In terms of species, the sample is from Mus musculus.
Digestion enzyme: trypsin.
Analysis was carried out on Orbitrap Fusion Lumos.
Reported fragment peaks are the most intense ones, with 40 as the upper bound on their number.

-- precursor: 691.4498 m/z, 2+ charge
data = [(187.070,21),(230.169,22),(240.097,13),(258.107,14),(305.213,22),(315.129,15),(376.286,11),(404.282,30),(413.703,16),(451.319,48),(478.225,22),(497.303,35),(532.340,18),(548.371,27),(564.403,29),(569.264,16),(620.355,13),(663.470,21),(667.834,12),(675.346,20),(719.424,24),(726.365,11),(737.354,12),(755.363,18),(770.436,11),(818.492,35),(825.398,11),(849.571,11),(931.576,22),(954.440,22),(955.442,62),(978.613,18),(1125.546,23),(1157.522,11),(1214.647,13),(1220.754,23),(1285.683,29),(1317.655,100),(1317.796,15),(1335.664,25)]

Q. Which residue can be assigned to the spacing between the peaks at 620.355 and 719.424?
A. Observed difference: 99.069. Matching residue: valine (V). Residue mass: 99.068.

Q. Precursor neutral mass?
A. 1380.885 Da, the result of (m/z minus 1.00728) times 2.

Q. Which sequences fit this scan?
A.
- [TMTpro]-VESVVIK[TMTpro] 0.99

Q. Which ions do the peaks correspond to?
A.
mz,ion
305.213,cleaved tag
376.286,a1
404.282,b1
451.319,y1
564.403,y2
620.355,b3
663.470,y3
719.424,b4
818.492,b5
849.571,y5
931.576,b6
978.613,y6

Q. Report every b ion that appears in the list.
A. b1, b3, b4, b5 and b6.